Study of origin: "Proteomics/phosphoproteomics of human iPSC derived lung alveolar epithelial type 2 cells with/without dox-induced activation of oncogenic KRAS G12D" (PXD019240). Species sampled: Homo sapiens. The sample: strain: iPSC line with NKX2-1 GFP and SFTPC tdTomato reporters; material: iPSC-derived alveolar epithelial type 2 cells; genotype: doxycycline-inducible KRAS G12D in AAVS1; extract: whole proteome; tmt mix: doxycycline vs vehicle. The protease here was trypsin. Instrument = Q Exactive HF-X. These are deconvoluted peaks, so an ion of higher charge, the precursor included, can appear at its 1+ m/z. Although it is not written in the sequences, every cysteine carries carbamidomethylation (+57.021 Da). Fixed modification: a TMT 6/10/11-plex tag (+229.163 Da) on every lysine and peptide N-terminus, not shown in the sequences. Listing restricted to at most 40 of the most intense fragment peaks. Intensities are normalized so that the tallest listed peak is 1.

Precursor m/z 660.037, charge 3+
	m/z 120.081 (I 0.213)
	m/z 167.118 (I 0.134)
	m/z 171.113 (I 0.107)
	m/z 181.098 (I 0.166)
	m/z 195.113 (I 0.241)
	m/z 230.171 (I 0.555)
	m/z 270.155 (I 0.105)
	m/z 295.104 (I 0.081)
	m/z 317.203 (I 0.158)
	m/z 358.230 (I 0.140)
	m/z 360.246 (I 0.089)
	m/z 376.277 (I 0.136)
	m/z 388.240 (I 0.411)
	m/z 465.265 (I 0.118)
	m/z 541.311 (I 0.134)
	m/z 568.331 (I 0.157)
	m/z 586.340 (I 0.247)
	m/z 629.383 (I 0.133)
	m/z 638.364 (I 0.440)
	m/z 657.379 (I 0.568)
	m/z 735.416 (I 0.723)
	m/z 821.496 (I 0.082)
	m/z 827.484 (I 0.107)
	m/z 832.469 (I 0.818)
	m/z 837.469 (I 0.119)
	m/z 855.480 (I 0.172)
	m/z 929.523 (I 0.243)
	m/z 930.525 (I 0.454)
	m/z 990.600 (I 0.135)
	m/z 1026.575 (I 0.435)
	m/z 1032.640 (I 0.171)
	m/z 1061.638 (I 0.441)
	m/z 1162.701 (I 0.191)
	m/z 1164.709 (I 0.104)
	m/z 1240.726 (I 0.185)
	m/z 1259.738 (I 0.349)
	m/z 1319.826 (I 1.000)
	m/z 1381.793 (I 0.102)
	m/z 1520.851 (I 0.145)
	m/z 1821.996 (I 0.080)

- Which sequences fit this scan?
  1) SAPTAPTPPPPPPPATPR | 99%

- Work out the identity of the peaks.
  int PP-CO = 167.12; int PP = 195.11; tag ion = 230.17; b1 = 317.20; a2 = 360.25; b2 = 388.24; y9++ = 465.27; y5 = 541.31; b4-H2O = 568.33; b4 = 586.34; a5 = 629.38; y6 = 638.36; b5 = 657.38; y7 = 735.42; a7 = 827.48; y8 = 832.47; b7-H2O = 837.47; b7 = 855.48; y9 = 929.52; y10 = 1026.58

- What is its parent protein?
  Zinc finger MYM-type protein 3 (ZMYM3, Q14202), residues 811 to 828.